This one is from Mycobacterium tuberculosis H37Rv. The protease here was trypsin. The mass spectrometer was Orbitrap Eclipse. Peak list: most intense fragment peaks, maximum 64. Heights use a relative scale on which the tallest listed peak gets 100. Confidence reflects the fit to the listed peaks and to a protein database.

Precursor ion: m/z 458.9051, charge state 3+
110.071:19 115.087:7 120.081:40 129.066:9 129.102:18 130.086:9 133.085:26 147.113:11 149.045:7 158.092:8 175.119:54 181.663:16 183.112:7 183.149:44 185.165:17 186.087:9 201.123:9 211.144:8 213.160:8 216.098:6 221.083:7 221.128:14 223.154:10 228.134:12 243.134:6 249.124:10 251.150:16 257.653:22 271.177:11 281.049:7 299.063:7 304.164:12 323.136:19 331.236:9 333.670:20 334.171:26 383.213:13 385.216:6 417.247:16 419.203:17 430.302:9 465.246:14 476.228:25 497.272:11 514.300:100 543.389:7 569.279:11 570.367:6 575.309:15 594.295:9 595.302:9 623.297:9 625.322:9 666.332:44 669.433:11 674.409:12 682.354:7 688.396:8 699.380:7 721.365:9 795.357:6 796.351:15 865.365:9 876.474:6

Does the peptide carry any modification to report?
No reportable modification.

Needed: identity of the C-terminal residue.
Arginine, i.e. R.

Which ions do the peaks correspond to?
m/z 514.300: y4
m/z 175.119: y1
m/z 120.081: imm F
m/z 257.653: y4++
m/z 417.247: y3
m/z 465.246: y8-H2O++
m/z 304.164: y2
m/z 228.134: b2
m/z 497.272: y4-NH3
m/z 271.177: a3
m/z 158.092: y1-NH3
m/z 699.380: y6
m/z 682.354: y6-NH3

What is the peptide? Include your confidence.
LNAEFTGQPIER (high, 99%)